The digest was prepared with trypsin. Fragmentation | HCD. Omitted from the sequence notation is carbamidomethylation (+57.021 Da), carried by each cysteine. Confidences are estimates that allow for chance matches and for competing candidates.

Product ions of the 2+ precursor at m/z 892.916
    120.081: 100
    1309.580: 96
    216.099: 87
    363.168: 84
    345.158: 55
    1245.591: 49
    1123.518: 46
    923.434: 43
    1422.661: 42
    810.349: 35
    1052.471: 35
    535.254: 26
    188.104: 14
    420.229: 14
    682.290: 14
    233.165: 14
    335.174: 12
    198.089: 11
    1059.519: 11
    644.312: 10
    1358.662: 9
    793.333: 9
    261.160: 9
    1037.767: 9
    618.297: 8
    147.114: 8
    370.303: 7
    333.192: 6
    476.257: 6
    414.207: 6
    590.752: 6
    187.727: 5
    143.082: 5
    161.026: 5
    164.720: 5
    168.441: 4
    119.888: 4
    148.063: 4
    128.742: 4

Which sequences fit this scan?
NTFLGEAEIQM(ox)DSWK
ID confidence: near certain, 99%

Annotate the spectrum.
m/z 120.081: imm. F
m/z 1309.580: y11
m/z 216.099: b2
m/z 363.168: b3
m/z 345.158: b3-H2O
m/z 1123.518: y9
m/z 923.434: y7
m/z 1422.661: y12
m/z 810.349: y6
m/z 1052.471: y8
m/z 535.254: y4
m/z 188.104: a2
m/z 420.229: y3
m/z 682.290: y5
m/z 233.165: int(FL-CO)
m/z 335.174: a3
m/z 198.089: b2-H2O
m/z 1059.519: y9-CH4SO
m/z 644.312: b6-H2O
m/z 1358.662: y12-CH4SO
m/z 261.160: int(FL)
m/z 147.114: y1
m/z 333.192: y2
m/z 476.257: b4

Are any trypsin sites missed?
Missed cleavages: none.

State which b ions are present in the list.
b2, b3 and b4.

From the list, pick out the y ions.
y1, y2, y3, y4, y5, y6, y7, y8, y9, y11 and y12.

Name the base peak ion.
The peak at m/z 120.081 is imm. F: the immonium ion of phenylalanine.